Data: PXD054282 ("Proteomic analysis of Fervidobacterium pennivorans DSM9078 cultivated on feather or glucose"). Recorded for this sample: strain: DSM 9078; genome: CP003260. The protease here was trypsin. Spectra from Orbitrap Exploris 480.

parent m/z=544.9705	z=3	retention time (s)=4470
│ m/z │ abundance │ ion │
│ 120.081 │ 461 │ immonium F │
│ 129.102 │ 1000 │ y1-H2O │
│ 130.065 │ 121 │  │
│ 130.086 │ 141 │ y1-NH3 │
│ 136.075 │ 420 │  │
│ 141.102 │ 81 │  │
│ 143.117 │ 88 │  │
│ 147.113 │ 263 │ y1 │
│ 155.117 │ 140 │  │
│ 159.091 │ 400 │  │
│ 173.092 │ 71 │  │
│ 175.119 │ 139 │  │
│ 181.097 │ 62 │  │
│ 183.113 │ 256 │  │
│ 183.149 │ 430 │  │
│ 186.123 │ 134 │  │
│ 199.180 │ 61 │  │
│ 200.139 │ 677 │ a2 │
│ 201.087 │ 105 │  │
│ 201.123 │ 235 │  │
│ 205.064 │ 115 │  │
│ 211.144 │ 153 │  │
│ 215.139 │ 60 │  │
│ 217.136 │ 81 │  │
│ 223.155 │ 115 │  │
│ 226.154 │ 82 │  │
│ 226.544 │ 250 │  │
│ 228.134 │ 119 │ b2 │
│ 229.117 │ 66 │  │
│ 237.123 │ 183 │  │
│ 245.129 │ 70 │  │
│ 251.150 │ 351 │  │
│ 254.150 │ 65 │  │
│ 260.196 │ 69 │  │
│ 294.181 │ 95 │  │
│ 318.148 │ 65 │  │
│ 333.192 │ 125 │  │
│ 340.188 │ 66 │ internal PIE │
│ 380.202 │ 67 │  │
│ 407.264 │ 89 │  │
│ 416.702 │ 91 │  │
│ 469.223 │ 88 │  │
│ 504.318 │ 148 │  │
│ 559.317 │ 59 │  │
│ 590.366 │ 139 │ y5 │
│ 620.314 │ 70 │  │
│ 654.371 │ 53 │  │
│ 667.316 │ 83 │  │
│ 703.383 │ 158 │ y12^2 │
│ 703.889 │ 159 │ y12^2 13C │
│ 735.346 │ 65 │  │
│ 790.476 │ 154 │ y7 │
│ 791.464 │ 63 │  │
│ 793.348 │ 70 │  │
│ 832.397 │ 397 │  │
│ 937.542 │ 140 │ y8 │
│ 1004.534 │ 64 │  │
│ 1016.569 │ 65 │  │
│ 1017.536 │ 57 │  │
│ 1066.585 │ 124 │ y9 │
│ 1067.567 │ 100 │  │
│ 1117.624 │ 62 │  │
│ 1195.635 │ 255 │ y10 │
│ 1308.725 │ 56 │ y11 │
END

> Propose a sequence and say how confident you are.
NIPIEEFSLSSLRK
Conf.: 0.99

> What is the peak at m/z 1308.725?
The signal at m/z 1308.725 is annotated y11: the last 11 residues (IEEFSLSSLRK), charge 1+.

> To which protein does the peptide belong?
ABC-type multidrug transport system, ATPase and permease component (Ferpe_1073, H9UCD6), residues 391 to 404.